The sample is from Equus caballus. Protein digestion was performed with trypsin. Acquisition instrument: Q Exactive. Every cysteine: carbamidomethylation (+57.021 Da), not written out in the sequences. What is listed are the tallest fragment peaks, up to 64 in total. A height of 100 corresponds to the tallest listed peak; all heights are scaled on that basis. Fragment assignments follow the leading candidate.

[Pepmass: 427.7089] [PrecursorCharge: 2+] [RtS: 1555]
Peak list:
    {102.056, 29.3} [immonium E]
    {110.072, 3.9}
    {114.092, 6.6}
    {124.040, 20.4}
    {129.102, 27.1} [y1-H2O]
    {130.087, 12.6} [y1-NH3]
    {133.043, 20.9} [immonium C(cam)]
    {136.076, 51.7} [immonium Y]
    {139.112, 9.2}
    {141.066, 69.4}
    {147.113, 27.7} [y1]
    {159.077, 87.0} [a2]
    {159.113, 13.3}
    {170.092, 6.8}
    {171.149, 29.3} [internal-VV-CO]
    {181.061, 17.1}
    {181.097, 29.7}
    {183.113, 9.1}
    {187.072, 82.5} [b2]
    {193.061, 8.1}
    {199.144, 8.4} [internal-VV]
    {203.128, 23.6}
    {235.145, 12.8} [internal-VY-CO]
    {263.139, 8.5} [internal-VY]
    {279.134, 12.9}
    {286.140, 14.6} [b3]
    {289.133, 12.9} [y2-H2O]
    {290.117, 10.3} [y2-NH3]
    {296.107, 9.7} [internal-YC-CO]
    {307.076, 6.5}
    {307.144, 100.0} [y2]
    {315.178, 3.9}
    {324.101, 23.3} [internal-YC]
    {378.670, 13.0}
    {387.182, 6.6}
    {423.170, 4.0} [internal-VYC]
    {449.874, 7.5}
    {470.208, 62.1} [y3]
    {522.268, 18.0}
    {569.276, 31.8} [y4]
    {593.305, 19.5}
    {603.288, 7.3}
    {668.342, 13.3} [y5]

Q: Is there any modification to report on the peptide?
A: No, none.

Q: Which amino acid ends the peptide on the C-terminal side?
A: Lysine [K].

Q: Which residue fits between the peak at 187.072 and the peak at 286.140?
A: The spacing of 99.068 matches valine (V), whose residue mass is 99.068.

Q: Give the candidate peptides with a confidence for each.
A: GEVVYCK [high]